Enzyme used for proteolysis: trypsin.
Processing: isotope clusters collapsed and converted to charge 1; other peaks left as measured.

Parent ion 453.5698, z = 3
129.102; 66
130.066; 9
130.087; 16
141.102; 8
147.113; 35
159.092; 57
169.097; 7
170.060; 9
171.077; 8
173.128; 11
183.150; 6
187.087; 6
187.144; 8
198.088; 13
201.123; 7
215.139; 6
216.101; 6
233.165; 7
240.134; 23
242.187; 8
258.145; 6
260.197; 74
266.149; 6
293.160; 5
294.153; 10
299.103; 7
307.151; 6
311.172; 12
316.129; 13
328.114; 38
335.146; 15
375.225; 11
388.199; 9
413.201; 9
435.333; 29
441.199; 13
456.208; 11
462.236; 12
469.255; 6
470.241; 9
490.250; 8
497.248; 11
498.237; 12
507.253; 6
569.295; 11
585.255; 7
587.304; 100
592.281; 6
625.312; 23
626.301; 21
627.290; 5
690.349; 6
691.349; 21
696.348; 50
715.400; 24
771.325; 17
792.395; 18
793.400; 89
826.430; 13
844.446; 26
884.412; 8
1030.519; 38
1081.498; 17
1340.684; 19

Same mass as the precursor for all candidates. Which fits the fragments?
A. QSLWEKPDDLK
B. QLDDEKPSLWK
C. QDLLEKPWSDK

A. Matched b and y ions per candidate: 10 for A, 1 for B and 1 for C.

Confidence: 0.99
Fragment assignments: 129.10 = y1-H2O, 130.09 = y1-NH3, 147.11 = y1, 159.09 = imm(W), 173.13 = int(SL-CO), 198.09 = b2-H2O, 201.12 = int(SL), 216.10 = b2, 240.13 = int(EK-H2O), 242.19 = y2-H2O, 258.15 = int(EK), 260.20 = y2, 294.15 = y5++, 311.17 = b3-H2O, 316.13 = int(WE), 328.11 = int(PDD), 375.23 = y3, 441.20 = int(PDDL), 456.21 = int(KPDD), 490.25 = y4, 497.25 = b4-H2O, 498.24 = b4-NH3, 507.25 = y8-NH3++, 569.30 = y5-H2O, 587.30 = y5, 626.30 = b5-H2O, 715.40 = y6, 826.43 = y7-H2O, 844.45 = y7, 1030.52 = y8, 1081.50 = b9-H2O